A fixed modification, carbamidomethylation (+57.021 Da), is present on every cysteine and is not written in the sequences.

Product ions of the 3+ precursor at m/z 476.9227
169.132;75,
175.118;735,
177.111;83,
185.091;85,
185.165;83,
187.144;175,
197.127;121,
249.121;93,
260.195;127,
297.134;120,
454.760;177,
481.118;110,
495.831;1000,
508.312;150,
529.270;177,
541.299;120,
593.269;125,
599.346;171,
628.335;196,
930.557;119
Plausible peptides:
1) QLDIAPVVAEAM[+15.9949]R	fairly confident, 90%
Mods: oxidation on M12
Elemental formula: C61H105N17O20S
Theoretical neutral mass: 1427.7443 Da
Precursor mass error: +1.4 ppm
Share of listed intensity explained: 32%
Cleavages seen: 3 of 12
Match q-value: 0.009
From protein: Ribose-phosphate pyrophosphokinase (prs, Q9HVC5)
Protein positions: 288-300
Protein's organism: Pseudomonas aeruginosa
Order not shown by the fragments: Q1-A5, P6-V8, A9-M12
Fragment annotation: {"175.118": "y1", "593.269": "y5", "297.134": "y5^2+", "541.299": "b5", "529.270": "y5-64"}

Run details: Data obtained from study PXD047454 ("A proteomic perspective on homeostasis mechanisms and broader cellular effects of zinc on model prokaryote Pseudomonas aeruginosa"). Origin (species): Pseudomonas aeruginosa PAO1. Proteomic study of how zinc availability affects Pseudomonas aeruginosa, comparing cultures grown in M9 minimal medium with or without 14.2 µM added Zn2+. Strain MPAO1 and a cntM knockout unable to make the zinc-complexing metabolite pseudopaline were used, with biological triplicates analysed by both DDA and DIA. Recorded for this sample: material: cells; medium: M9 minimal medium; time: 16 h (mid-log phase). Protease: trypsin. Which instrument? Q Exactive.